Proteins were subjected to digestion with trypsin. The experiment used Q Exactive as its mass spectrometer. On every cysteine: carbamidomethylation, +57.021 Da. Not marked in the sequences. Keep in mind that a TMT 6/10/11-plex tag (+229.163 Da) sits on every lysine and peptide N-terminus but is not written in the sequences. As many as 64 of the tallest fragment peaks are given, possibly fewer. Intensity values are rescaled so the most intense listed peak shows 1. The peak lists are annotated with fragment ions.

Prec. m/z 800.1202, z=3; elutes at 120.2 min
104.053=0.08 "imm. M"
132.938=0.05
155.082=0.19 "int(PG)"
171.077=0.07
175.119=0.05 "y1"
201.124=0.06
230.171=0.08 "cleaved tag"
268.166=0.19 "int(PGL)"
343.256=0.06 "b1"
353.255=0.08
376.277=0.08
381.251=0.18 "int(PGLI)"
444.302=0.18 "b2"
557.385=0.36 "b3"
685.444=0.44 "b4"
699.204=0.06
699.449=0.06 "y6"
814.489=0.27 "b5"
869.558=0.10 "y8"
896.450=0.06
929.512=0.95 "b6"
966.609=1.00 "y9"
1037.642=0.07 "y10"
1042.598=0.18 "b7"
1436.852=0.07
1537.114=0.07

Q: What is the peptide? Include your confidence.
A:
1) LTLQEDLTSMAPGLIIQAVR - high, 99%